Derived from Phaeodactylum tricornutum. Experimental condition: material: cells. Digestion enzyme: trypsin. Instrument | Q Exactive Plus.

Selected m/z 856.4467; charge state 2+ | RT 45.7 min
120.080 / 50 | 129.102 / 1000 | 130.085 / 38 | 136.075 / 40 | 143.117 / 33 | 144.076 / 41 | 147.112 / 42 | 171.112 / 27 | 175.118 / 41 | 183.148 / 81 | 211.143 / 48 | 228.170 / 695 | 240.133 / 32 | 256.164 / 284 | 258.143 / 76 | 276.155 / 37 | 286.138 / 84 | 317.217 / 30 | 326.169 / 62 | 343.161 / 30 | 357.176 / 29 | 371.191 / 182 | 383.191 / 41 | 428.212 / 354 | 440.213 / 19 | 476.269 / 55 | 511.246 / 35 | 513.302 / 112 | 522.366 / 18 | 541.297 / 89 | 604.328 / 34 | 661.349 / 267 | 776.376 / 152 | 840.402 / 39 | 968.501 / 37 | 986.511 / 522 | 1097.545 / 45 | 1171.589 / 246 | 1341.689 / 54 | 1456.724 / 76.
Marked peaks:
  147.112 y1 +K
  276.155 y2 +E
  476.269 y4 +SL
  604.328 y6 +GA
  661.349 y7 +G
  776.376 y8 +D
  986.511 y10 +PI
  1171.589 y12 +GQ
  1341.689 y14 +GI
  1456.724 y15 +D
  256.164 b2 +[+57.0215]-VV
  371.191 b3 +D
  428.212 b4 +G
  541.297 b5 +I
  130.085 y1-17
  258.143 y2-18
  968.501 y10-18
  1097.545 y11-17
  129.102 a1
  228.170 a2
  513.302 a5
  143.117 internal GI-28
  171.112 internal GI
  183.148 internal PI-28
  211.143 internal PI
  286.138 internal DGI
  326.169 internal PID
  343.161 internal DGIG
  383.191 internal PIDG
  440.213 internal PIDGG
  511.246 internal PIDGGA
Putative peptide: [+57.0215]-VVDGIGQPIDGGASLEK, likely